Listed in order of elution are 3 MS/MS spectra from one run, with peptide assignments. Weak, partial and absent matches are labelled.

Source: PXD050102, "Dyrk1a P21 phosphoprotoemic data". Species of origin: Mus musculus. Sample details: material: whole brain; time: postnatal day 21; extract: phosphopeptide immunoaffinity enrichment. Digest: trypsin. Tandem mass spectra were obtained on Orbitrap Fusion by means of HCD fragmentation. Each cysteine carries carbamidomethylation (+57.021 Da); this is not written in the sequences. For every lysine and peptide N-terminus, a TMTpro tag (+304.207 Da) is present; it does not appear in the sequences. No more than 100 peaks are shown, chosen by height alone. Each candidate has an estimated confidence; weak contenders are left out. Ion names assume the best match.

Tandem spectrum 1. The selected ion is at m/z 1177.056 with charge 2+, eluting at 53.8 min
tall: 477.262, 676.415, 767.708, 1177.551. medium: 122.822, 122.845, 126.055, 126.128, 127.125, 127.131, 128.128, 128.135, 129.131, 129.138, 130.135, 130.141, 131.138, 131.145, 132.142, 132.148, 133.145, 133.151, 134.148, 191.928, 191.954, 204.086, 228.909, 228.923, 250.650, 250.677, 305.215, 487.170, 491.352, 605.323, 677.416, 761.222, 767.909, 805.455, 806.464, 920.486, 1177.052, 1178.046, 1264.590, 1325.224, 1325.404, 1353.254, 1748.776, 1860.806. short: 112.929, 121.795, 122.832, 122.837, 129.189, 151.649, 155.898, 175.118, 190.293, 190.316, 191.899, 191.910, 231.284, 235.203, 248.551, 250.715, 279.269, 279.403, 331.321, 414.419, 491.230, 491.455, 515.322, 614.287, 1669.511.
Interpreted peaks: 126.128 is reporter ion | 127.125 is reporter ion | 127.131 is reporter ion | 128.128 is reporter ion | 128.135 is reporter ion | 129.131 is reporter ion | 129.138 is reporter ion | 130.135 is reporter ion | 130.141 is reporter ion | 131.138 is reporter ion | 131.145 is reporter ion | 132.142 is reporter ion | 132.148 is reporter ion | 133.145 is reporter ion | 133.151 is reporter ion | 134.148 is reporter ion | 175.118 is y1 | 305.215 is whole tag | 477.262 is b2 | 605.323 is b3 | 676.415 is y6 | 677.416 is y6 iso1 | 805.455 is y7 | 920.486 is y8 | 1177.052 is precursor^2+ | 1264.590 is y11 | 1748.776 is y17
Ranking:
* GDQPGASGDNDDDEPPPLPR (highly likely, 90%)
Formula: C91[13C]7H150N26[15N]2O39
Bond coverage: 7 of 19
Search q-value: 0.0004
Protein match: Membrane-associated progesterone receptor component 1 (Pgrmc1, O55022)
Order not fixed by the main ion series: G1-D2, P4-D9, N10-D12, P15-P19

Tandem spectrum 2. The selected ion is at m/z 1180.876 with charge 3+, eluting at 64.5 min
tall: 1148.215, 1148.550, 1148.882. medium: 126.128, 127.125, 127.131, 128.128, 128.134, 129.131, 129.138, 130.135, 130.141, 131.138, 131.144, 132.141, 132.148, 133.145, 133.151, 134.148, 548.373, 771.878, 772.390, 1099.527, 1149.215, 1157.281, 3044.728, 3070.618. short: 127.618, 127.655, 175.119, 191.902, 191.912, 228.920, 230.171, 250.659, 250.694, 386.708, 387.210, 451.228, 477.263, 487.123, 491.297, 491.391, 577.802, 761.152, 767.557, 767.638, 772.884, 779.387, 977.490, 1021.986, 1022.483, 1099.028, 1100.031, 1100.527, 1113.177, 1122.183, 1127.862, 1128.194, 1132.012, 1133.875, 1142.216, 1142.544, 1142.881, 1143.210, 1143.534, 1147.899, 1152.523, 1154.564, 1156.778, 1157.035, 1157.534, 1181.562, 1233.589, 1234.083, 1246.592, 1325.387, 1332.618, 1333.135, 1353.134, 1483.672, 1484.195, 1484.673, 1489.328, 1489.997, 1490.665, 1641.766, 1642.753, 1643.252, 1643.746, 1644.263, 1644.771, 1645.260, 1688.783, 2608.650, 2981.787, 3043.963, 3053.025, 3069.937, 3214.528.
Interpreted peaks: 126.128 is reporter ion | 127.125 is reporter ion | 127.131 is reporter ion | 128.128 is reporter ion | 128.134 is reporter ion | 129.131 is reporter ion | 129.138 is reporter ion | 130.135 is reporter ion | 130.141 is reporter ion | 131.138 is reporter ion | 131.144 is reporter ion | 132.141 is reporter ion | 132.148 is reporter ion | 133.145 is reporter ion | 133.151 is reporter ion | 134.148 is reporter ion | 175.119 is y1 | 386.708 is y6^2+ | 387.210 is y6^2+ iso1 | 451.228 is y7^2+ | 477.263 is b2 | 577.802 is y10-H3PO4^2+ | 771.878 is y14-H3PO4^2+ | 779.387 is b6 | 977.490 is b8 | 1099.028 is y20-H3PO4^2+ | 1099.527 is y20-H3PO4^2+ iso1 | 1100.031 is y20-H3PO4^2+ iso2 | 1100.527 is y20-H3PO4^2+ iso3 | 1148.215 is precursor-H3PO4^3+ | 1148.550 is precursor-H3PO4^3+ iso1 | 1148.882 is precursor-H3PO4^3+ iso2 | 1149.215 is precursor-H3PO4^3+ iso3 | 1233.589 is y23-H3PO4^2+ | 1234.083 is y23-H3PO4^2+ iso1 | 1246.592 is b11 | 1332.618 is y25-H3PO4^2+
Ranking:
* GDGGSTPTPGDSLQNPDTASEALS(ph)EPESQRR (more likely than not, 70%)
* GDGGSTPTPGDSLQNPDTAS(ph)EALSEPESQRR (less likely, 10%)
* GDGGSTPTPGDSLQNPDTASEALSEPES(ph)QRR (less likely, 5%)
Protein match: Mitoguardin 2 (Miga2, Q8BK03)

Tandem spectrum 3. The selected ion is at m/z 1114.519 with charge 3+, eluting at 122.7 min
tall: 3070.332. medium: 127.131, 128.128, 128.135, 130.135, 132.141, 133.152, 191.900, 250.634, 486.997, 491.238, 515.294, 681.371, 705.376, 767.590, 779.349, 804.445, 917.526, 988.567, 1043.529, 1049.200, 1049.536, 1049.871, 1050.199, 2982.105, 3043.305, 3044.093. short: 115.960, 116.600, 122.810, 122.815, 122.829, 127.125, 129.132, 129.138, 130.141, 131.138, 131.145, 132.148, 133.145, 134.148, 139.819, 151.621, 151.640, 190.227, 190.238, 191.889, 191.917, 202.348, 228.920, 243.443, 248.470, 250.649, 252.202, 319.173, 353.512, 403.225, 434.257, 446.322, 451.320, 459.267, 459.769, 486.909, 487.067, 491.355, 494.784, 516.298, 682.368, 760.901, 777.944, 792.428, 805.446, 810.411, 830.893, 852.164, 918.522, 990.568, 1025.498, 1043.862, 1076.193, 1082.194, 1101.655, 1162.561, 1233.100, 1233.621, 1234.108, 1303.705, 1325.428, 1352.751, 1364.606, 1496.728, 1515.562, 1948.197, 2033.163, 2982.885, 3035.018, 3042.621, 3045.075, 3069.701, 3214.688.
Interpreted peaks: 127.125 is reporter ion | 127.131 is reporter ion | 128.128 is reporter ion | 128.135 is reporter ion | 129.132 is reporter ion | 129.138 is reporter ion | 130.135 is reporter ion | 130.141 is reporter ion | 131.138 is reporter ion | 131.145 is reporter ion | 132.141 is reporter ion | 132.148 is reporter ion | 133.145 is reporter ion | 133.152 is reporter ion | 134.148 is reporter ion | 319.173 is y3 | 434.257 is b1 | 515.294 is y5 | 516.298 is y5 iso1 | 681.371 is y7-H3PO4 | 682.368 is y7-H3PO4 iso1 | 705.376 is b4 | 779.349 is y7 | 804.445 is b5 | 805.446 is b5 iso1 | 810.411 is y8-H3PO4 | 830.893 is y17-H3PO4^2+ | 917.526 is b6 | 918.522 is b6 iso1 | 988.567 is b7 | 1025.498 is y10-H3PO4 | 1101.655 is b8 | 1162.561 is y11-H3PO4 | 1233.100 is b22-H3PO4^2+ | 1303.705 is b10
Ranking:
* EVGDVIALSDIS(ph)PSGAADHSQEPS(ph)PVGSR (highly likely, 95%)
Formula: C128[13C]7H220N36[15N]2O56P2
Bond coverage: 10 of 28
Protein match: Protein Aster-A (Gramd1a, Q8VEF1)
Order not fixed by the main ion series: V2-D4, S9-D10, I11-E22, P23-S24, P25-V26, G27-R29